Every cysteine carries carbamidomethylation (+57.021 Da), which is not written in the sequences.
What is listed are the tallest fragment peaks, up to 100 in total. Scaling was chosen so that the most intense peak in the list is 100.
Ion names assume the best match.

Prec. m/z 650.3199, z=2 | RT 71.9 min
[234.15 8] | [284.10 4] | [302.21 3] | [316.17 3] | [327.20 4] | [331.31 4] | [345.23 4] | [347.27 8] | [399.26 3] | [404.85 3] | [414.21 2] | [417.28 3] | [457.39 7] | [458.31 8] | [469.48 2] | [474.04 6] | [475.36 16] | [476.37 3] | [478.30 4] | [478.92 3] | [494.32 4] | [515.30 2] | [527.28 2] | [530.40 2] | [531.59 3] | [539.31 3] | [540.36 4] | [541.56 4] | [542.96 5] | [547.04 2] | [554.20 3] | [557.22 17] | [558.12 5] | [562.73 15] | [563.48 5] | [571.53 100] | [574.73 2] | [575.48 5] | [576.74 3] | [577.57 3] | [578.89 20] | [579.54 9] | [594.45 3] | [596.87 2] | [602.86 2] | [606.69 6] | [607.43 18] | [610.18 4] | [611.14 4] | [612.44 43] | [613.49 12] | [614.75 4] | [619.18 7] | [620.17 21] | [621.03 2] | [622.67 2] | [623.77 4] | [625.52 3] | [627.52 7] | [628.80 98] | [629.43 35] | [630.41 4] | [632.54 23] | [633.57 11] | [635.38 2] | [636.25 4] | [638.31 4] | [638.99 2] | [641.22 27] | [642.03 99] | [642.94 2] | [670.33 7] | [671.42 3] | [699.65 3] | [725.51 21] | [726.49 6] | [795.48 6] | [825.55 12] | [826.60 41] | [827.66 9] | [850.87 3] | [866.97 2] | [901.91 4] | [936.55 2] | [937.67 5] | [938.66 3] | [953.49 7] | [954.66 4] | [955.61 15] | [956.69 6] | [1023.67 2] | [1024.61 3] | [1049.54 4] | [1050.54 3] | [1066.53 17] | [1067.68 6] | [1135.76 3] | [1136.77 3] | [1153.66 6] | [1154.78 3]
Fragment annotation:
234.15 → y2 +SK
347.27 → y3 +I
475.36 → y4 +Q
612.44 → y5 +H
725.51 → y6 +I
826.60 → y7 +T
955.61 → y8 +E
571.53 → y9++ +W
345.23 → b2 +[Carbamyl]-DW
825.55 → b6
953.49 → b7 +Q
1066.53 → b8 +I
1153.66 → b9 +S
457.39 → y4-H2O
458.31 → y4-NH3
594.45 → y5-H2O
937.67 → y8-H2O
327.20 → b2-H2O
557.22 → b4-H2O
670.33 → b5-H2O
936.55 → b7-NH3
1049.54 → b8-NH3
641.22 → parent-H2O++
476.37 → y4 isotope
558.12 → b4-H2O isotope
613.49 → y5 isotope
671.42 → b5-H2O isotope
726.49 → y6 isotope
827.66 → y7 isotope
954.66 → b7 isotope
956.69 → y8 isotope
1050.54 → b8-NH3 isotope
1067.68 → b8 isotope
1154.78 → b9 isotope
Putative peptide: [Carbamyl]-DWETIHQISK
Probability correct: 80%
Neutral mass: 1298.625 Da

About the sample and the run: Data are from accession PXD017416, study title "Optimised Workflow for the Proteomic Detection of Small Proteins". The biological source of the sample is Bacillus subtilis subsp. subtilis str. 168. The sample: strain: 168 trp+; material: cells; extract: Lys-C digest; method: LTQ Orbitrap Elite, CID. MS2 fragmentation method: CID. MS2 resolution: low (0.5 m/z tolerance).